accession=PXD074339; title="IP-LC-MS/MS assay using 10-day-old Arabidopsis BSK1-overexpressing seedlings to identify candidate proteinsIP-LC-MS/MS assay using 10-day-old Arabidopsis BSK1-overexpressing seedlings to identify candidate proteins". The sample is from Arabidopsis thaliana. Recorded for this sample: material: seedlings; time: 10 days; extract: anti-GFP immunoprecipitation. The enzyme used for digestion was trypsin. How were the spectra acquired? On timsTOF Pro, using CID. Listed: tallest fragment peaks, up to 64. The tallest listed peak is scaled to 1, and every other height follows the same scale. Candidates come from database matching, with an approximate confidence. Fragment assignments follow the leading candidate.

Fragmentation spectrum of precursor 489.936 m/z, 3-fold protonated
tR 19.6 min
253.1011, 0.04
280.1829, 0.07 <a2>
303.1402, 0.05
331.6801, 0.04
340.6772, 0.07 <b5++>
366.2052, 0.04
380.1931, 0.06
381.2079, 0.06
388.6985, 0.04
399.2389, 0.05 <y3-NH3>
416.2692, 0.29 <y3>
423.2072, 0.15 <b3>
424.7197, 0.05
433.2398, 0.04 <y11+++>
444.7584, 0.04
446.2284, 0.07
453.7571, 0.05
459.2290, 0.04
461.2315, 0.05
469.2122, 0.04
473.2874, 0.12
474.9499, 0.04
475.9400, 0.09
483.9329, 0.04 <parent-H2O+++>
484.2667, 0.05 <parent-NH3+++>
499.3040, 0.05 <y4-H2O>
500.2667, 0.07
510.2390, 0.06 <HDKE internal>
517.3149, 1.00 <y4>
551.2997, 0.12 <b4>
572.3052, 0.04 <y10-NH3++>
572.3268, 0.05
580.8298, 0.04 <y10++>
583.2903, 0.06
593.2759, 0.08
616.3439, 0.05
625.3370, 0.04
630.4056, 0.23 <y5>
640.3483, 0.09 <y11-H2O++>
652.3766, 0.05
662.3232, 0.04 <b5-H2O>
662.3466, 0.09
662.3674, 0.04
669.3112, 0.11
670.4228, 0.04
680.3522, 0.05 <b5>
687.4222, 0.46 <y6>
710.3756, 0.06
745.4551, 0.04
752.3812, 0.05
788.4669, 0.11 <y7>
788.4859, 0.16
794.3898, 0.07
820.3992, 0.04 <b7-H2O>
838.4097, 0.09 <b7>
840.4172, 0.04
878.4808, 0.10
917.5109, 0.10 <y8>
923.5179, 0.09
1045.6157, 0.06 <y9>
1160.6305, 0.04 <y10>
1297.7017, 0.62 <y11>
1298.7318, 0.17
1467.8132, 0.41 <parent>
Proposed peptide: [Carbamidomethyl]-LHDKETGITQLR, 0.75 or LH[Carbamidomethyl]DKETGITQLR, 0.10
The fragments leave the site open.